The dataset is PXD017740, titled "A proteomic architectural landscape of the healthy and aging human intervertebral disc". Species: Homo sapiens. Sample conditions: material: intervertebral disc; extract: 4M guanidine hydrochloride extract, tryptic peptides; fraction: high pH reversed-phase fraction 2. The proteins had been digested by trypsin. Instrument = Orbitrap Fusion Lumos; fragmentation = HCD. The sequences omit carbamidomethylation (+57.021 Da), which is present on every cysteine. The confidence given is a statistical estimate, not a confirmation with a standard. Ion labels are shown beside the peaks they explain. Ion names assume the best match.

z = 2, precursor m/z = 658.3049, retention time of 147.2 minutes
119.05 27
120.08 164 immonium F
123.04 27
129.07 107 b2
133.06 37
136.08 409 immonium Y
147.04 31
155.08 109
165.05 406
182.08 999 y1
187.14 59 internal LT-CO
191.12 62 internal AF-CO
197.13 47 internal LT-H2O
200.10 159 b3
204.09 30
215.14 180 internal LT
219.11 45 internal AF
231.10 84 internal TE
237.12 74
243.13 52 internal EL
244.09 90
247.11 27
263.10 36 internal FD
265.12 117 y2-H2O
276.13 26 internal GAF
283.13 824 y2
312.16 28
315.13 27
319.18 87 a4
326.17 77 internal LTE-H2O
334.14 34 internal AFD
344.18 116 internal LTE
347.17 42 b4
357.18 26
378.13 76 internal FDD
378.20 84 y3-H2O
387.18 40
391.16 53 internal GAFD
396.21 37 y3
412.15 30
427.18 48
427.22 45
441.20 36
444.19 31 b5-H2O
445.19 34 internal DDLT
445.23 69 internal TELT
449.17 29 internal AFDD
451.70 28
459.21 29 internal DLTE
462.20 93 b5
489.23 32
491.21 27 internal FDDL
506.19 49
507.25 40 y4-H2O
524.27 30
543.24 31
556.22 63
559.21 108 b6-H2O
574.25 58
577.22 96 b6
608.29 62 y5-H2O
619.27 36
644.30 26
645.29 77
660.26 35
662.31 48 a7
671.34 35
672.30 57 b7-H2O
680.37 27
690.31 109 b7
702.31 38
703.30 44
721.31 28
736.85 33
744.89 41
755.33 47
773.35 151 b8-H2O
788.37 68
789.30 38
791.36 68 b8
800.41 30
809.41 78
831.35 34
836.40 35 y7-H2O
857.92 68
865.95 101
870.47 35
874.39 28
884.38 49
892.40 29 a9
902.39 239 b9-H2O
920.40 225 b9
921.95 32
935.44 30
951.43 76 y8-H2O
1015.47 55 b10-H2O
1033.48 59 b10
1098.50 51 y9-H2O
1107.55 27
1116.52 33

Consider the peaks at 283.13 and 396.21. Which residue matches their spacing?
The residue matching the gap of 113.08 is leucine or isoleucine (L/I), residue mass 113.08.

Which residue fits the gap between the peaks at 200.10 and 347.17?
Taking the difference yields 147.07, in agreement with phenylalanine (F), residue mass 147.07.

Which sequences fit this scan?
AGAFDDLTELTY
Match probability: 0.99

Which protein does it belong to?
Chondroadherin (CHAD, O15335), residues 116 to 127.